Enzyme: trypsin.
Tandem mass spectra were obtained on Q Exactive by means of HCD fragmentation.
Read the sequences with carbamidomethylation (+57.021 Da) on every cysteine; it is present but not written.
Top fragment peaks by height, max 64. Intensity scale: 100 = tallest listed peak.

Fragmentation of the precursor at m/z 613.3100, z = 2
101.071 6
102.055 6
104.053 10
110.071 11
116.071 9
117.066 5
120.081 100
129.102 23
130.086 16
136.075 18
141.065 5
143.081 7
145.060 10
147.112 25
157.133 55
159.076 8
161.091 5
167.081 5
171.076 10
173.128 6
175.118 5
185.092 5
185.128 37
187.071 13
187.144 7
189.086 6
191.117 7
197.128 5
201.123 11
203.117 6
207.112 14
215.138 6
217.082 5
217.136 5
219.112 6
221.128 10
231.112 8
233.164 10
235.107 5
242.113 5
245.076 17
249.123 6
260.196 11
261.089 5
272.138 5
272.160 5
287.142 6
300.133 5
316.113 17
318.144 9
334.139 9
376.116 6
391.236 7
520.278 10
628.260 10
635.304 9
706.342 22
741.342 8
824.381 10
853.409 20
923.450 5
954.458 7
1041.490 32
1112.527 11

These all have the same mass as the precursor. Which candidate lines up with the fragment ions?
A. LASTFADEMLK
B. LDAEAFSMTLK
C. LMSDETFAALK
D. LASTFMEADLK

(A)

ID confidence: high
Fragment ions:
102.055: imm(E)
104.053: imm(M)
120.081: imm(F)
129.102: y1-H2O
130.086: y1-NH3
141.065: int AS-H2O
147.112: y1
157.133: a2
159.076: int AS
161.091: int ST-CO
171.076: int ST-H2O
185.128: b2
187.071: int AD
189.086: int ST
191.117: int FA-CO
217.082: int DE-CO
219.112: int FA
221.128: int TF-CO
231.112: int TF-H2O
245.076: int DE
249.123: int TF
260.196: y2
261.089: int EM
272.160: b3
316.113: int ADE
334.139: int FAD
376.116: int DEM
391.236: y3
520.278: b5
635.304: y5
706.342: b7
853.409: y7
954.458: y8
1041.490: y9
1112.527: y10